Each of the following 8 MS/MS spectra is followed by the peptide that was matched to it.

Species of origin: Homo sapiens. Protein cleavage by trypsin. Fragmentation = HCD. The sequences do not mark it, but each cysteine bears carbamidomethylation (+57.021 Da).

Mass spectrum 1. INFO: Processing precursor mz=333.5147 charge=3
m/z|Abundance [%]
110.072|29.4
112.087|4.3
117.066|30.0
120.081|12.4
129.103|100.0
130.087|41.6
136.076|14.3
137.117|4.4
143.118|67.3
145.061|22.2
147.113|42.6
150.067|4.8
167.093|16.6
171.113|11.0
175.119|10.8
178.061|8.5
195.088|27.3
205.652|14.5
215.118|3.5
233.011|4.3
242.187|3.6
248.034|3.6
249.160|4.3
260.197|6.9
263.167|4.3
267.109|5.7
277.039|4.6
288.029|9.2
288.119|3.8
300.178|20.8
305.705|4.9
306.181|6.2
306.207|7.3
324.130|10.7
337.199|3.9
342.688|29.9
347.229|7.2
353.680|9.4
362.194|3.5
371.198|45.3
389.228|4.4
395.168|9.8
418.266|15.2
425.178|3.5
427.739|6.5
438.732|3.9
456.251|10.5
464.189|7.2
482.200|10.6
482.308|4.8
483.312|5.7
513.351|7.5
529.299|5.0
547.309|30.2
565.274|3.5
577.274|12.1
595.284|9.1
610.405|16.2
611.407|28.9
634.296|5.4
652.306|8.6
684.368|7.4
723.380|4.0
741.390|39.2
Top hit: SGIGHEASLK
Estimated confidence: 0.99
Modifications: none; Monoisotopic mass: 997.5193 Da; Precursor error: +3.0 ppm; Matched intensity: 70%; Protein match: G patch domain-containing protein 11 (GPATCH11, Q8N954)
What each peak is: 110.07 -> imm. H, 117.07 -> a2, 129.10 -> y1-H2O, 130.09 -> y1-NH3, 143.12 -> int. GI-CO, 145.06 -> b2, 147.11 -> y1, 167.09 -> int. GH-CO, 171.11 -> int. GI, 195.09 -> int. GH, 242.19 -> y2-H2O, 260.20 -> y2, 267.11 -> int. HE, 288.12 -> int. EAS, 324.13 -> int. GHE, 342.69 -> y6(2+), 347.23 -> y3, 362.19 -> y7-H2O(2+), 371.20 -> y7(2+), 395.17 -> int. GHEA, 418.27 -> y4, 425.18 -> int. HEAS, 427.74 -> y8(2+), 456.25 -> y9(2+), 529.30 -> y5-H2O, 547.31 -> y5, 634.30 -> b7-H2O, 652.31 -> b7, 684.37 -> y6, 723.38 -> y7-H2O, 741.39 -> y7

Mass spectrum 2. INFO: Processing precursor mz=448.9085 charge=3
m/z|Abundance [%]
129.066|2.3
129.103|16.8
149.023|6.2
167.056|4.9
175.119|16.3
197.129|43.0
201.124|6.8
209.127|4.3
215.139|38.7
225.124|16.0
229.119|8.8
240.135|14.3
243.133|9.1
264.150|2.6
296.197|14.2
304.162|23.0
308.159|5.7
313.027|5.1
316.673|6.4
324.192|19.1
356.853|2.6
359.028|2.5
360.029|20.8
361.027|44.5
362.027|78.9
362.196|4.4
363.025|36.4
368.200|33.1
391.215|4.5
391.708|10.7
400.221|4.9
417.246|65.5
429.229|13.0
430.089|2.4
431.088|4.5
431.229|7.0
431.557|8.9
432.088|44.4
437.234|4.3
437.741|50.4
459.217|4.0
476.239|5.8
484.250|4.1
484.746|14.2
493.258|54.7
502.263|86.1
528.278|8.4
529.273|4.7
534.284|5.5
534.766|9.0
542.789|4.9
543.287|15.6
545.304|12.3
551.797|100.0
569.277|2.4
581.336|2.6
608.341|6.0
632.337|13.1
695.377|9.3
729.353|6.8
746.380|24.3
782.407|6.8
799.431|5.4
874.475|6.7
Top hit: ELVEKNSQLER
Estimated confidence: 0.99
Modifications: none; Monoisotopic mass: 1343.7045 Da; Precursor error: -0.6 ppm; Matched intensity: 62%; Protein match: TSC22 domain family protein 3 (TSC22D3, Q99576)
What each peak is: 175.12 -> y1, 201.12 -> int. VE-CO, 209.13 -> y3(2+), 215.14 -> a2, 225.12 -> b2-H2O, 229.12 -> int. VE, 243.13 -> b2, 264.15 -> y4-H2O(2+), 304.16 -> y2, 308.16 -> y5-NH3(2+), 316.67 -> y5(2+), 324.19 -> b3-H2O, 368.20 -> y9(3+), 391.71 -> b7-H2O(2+), 400.22 -> y3-NH3, 417.25 -> y3, 429.23 -> y7-NH3(2+), 437.74 -> y7(2+), 459.22 -> int. EKNS, 493.26 -> y8-H2O(2+), 502.26 -> y8(2+), 528.28 -> y4-NH3, 542.79 -> y9-H2O(2+), 543.29 -> y9-NH3(2+), 545.30 -> y4, 551.80 -> y9(2+), 581.34 -> b5-H2O, 608.34 -> y10(2+), 632.34 -> y5, 695.38 -> b6-H2O, 729.35 -> y6-NH3, 746.38 -> y6, 782.41 -> b7-H2O, 874.48 -> y7

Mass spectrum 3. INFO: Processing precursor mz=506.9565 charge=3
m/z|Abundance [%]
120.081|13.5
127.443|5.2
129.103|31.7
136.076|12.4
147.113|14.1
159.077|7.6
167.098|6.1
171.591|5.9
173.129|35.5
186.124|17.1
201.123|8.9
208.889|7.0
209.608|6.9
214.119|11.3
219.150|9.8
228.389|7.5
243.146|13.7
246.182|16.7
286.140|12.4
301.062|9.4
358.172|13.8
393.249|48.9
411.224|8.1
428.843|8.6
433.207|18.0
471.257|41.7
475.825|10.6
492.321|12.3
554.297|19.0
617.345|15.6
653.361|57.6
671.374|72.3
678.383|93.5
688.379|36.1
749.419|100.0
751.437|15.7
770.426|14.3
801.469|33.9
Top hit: NKDIVTVAN[Deamidated]AVFVK
Estimated confidence: 0.99
Modifications: deamidation on N9; Monoisotopic mass: 1517.8453 Da; Precursor error: +1.5 ppm; Matched intensity: 69%; Protein match: Glia-derived nexin (SERPINE2, P07093)
What each peak is: 120.08 -> imm. F, 129.10 -> y1-H2O, 147.11 -> y1, 173.13 -> int. VT-CO, 201.12 -> int. VT, 243.15 -> b2, 246.18 -> y2, 286.14 -> int. VAN[Deamidated], 358.17 -> b3, 393.25 -> y3, 433.21 -> int. N[Deamidated]AVF, 471.26 -> b4, 492.32 -> y4, 653.36 -> b6-H2O, 671.37 -> b6, 678.38 -> y6, 749.42 -> y7

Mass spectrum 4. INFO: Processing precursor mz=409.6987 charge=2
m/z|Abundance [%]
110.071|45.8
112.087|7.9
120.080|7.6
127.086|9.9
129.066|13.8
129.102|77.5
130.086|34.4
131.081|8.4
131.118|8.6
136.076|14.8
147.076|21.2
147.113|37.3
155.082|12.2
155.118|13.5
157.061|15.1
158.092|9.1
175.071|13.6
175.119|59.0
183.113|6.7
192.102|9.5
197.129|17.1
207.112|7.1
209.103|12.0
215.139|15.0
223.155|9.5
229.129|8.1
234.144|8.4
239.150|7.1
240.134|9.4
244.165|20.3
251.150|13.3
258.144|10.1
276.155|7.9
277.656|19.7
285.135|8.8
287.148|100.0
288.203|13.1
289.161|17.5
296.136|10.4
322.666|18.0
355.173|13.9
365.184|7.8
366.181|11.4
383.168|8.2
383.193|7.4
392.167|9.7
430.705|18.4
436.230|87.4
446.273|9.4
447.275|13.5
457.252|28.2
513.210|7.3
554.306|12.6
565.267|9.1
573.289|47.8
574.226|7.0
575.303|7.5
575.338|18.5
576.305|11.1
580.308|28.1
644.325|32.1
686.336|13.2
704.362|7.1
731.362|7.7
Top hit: SSAHFNR
Estimated confidence: 0.99
Modifications: none; Monoisotopic mass: 817.3831 Da; Precursor error: -0.3 ppm; Matched intensity: 47%; Protein match: Calponin-1 (CNN1, P51911)
What each peak is: 110.07 -> imm. H, 112.09 -> imm. R-NH3, 120.08 -> imm. F, 147.08 -> a2, 157.06 -> b2-H2O, 158.09 -> y1-NH3, 175.07 -> b2, 175.12 -> y1, 209.10 -> int. AH, 285.14 -> int. HF, 287.15 -> y4(2+), 289.16 -> y2, 296.14 -> int. SAH, 322.67 -> y5(2+), 355.17 -> a4, 366.18 -> y6(2+), 383.17 -> b4, 436.23 -> y3, 573.29 -> y4, 644.33 -> y5, 731.36 -> y6

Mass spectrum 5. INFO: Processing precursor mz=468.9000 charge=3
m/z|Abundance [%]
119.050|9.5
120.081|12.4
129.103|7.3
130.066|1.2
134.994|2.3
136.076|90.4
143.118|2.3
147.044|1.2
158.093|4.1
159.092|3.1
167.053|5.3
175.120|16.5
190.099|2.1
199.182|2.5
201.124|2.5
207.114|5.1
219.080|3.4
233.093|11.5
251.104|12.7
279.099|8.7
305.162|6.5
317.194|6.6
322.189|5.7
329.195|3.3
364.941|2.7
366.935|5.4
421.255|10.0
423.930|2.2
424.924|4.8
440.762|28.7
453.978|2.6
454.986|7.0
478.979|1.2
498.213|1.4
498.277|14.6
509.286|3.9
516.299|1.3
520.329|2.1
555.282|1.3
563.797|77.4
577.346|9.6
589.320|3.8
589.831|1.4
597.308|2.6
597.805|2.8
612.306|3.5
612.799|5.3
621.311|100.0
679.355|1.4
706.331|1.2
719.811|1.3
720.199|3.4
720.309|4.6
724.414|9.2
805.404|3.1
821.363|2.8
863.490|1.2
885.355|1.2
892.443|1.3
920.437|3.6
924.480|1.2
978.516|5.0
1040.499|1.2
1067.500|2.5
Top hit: YDMDRFGVVFR
Estimated confidence: 0.99
Modifications: none; Monoisotopic mass: 1403.6656 Da; Precursor error: +8.9 ppm; Matched intensity: 75%; Protein match: NADH dehydrogenase [ubiquinone] iron-sulfur protein 7, mitochondrial (NDUFS7, O75251)
What each peak is: 120.08 -> imm. F, 136.08 -> imm. Y, 158.09 -> y1-NH3, 175.12 -> y1, 251.10 -> a2, 279.10 -> b2, 305.16 -> y2-NH3, 322.19 -> y2, 421.26 -> y3, 440.76 -> y7(2+), 498.28 -> y8(2+), 520.33 -> y4, 555.28 -> y9-NH3(2+), 563.80 -> y9(2+), 577.35 -> y5, 612.31 -> y10-H2O(2+), 612.80 -> y10-NH3(2+), 621.31 -> y10(2+), 724.41 -> y6, 863.49 -> y7-NH3, 885.36 -> b7, 978.52 -> y8-NH3

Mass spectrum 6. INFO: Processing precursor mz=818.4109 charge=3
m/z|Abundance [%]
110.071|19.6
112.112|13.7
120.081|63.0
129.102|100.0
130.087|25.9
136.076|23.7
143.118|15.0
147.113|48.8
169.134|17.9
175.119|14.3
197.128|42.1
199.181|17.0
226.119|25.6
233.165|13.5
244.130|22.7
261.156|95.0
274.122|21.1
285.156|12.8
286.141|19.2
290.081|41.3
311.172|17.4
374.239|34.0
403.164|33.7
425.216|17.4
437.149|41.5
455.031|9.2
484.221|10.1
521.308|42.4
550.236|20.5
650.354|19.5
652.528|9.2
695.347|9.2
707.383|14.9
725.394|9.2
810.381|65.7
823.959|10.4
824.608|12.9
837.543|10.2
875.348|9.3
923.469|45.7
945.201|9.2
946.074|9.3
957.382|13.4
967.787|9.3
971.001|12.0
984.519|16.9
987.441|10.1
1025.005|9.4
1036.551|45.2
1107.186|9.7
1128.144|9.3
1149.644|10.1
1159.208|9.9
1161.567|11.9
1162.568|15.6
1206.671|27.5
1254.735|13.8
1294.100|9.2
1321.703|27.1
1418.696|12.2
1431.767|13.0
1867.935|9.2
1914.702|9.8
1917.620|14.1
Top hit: [Acetyl]-IGNNFMDGLKDGIILCEFINK
Estimated confidence: 0.99
Modifications: acetylation on the N-terminus; Monoisotopic mass: 2452.2131 Da; Precursor error: -0.9 ppm; Matched intensity: 62%; Protein match: Calponin-1 (CNN1, P51911)
What each peak is: 120.08 -> imm. F, 129.10 -> y1-H2O, 130.09 -> y1-NH3, 147.11 -> y1, 244.13 -> y2-NH3, 261.16 -> y2, 274.12 -> int. LC, 286.14 -> int. DGL, 290.08 -> int. CE, 374.24 -> y3, 403.16 -> int. LCE, 437.15 -> int. CEF, 521.31 -> y4, 550.24 -> int. LCEF, 650.35 -> y5, 725.39 -> y12(2+), 810.38 -> y6, 923.47 -> y7, 987.44 -> b9-NH3, 1036.55 -> y8, 1149.64 -> y9, 1206.67 -> y10, 1321.70 -> y11, 1431.77 -> y12-H2O

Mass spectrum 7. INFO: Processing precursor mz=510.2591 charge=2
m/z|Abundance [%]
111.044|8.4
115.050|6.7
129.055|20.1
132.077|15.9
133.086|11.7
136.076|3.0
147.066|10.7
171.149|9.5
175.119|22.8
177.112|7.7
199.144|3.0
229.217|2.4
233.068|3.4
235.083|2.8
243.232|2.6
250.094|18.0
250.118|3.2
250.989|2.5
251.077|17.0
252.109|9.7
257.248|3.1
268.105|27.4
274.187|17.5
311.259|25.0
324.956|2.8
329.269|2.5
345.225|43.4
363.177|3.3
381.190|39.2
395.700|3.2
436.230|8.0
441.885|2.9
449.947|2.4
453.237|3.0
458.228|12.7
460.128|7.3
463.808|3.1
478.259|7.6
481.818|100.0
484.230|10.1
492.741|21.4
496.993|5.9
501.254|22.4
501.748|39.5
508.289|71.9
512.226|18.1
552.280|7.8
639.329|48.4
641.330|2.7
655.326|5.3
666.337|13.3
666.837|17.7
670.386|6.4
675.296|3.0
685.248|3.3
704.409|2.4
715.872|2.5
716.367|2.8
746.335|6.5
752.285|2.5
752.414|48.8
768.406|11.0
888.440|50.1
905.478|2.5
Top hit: [Carbamyl]-SHLMYAVR
Estimated confidence: 0.99
Modifications: carbamylation on the N-terminus; Monoisotopic mass: 1018.5018 Da; Precursor error: +1.8 ppm; Matched intensity: 47%
What each peak is: 136.08 -> imm. Y, 175.12 -> y1, 250.09 -> b2-H2O, 268.11 -> b2, 274.19 -> y2, 345.23 -> y3, 363.18 -> b3-H2O, 381.19 -> b3, 501.25 -> precursor-H2O(2+), 501.75 -> precursor-NH3(2+), 508.29 -> y4, 512.23 -> b4, 639.33 -> y5, 675.30 -> b5, 746.34 -> b6, 752.41 -> y6

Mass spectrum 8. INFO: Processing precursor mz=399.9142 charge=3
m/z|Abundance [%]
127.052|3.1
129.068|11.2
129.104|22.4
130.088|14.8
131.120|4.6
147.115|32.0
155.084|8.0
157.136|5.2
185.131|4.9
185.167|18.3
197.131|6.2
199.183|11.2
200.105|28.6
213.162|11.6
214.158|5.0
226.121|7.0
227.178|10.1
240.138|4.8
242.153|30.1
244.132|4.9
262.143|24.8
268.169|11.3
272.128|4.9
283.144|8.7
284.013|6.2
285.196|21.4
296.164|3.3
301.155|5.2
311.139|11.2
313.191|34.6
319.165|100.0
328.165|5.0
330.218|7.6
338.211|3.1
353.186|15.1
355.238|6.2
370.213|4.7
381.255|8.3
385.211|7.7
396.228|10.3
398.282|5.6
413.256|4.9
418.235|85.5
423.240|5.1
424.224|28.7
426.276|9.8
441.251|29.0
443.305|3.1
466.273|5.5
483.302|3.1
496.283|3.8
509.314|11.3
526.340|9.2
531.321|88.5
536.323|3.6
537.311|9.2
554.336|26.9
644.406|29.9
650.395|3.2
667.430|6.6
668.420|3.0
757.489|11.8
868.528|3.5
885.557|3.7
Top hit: AGALQLLLVGDK
Estimated confidence: 0.99
Modifications: none; Monoisotopic mass: 1196.7129 Da; Precursor error: +6.6 ppm; Matched intensity: 82%; Protein match: Phospholipid transfer protein (PLTP, P55058)
What each peak is: 129.07 -> b2, 129.10 -> y1-H2O, 130.09 -> y1-NH3, 147.12 -> y1, 157.14 -> int. AL-CO, 185.13 -> int. AL, 185.17 -> int. LV-CO, 199.18 -> int. LL-CO, 200.11 -> b3, 213.16 -> int. LV, 214.16 -> int. LQ-CO, 227.18 -> int. LL, 242.15 -> int. LQ, 244.13 -> y2-H2O, 262.14 -> y2, 272.13 -> int. VGD, 285.20 -> a4, 301.16 -> y3-H2O, 313.19 -> b4, 319.17 -> y3, 355.24 -> int. LQL, 370.21 -> int. GALQ, 385.21 -> int. LVGD, 413.26 -> a5, 418.24 -> y4, 423.24 -> b5-H2O, 424.22 -> b5-NH3, 426.28 -> int. ALQL, 441.25 -> b5, 526.34 -> y10-H2O(2+), 531.32 -> y5, 536.32 -> b6-H2O, 537.31 -> b6-NH3, 554.34 -> b6, 644.41 -> y6, 650.40 -> b7-NH3, 757.49 -> y7, 868.53 -> y8-NH3, 885.56 -> y8